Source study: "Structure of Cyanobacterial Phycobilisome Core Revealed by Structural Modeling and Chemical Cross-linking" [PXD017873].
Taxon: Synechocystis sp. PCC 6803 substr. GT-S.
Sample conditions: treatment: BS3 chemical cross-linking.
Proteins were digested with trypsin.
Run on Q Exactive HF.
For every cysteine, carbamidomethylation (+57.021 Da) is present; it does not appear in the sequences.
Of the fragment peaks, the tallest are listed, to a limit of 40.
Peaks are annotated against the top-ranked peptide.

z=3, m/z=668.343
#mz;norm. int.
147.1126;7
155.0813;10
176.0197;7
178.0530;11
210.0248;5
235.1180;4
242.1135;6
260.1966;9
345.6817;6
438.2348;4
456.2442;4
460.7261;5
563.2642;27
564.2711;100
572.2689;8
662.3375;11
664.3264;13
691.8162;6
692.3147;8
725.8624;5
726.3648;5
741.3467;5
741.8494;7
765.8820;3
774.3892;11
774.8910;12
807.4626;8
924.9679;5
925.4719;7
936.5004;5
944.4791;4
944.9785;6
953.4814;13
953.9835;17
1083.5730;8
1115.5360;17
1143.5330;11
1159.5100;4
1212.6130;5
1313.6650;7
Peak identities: {"y1": 147.11, "y2": 260.20, "y7": 807.46, "y8": 936.50, "y9": 1083.57, "y10": 1212.61, "y11": 1313.67, "y12++": 725.86, "y13++": 774.39, "y16++": 924.97, "y17++": 953.48, "b2": 155.08, "b3": 242.11, "b5": 456.24, "b7++": 345.68, "b9++": 460.73, "b13++": 691.82, "b14++": 741.35, "y13-NH3++": 765.88, "y17-H2O++": 944.48, "b5-H2O": 438.23, "parent-H2O+++": 662.34, "b13++ isotope": 692.31, "y12++ isotope": 726.36, "b14++ isotope": 741.85, "y13++ isotope": 774.89, "y16++ isotope": 925.47, "y17-H2O++ isotope": 944.98, "y17++ isotope": 953.98}
Call: PGSITPHTEFEGEVYVLK - very high, 99%
PTMs: none | Calculated mass: 2002.0048 Da | Matched intensity: 51% | Bond coverage: 14 of 17 | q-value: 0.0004 | From protein: Elongation factor Tu (tuf, P74227) | Protein positions: 296-313 | Taxon: Synechocystis sp. | Precursor neutral mass: 2002.007 Da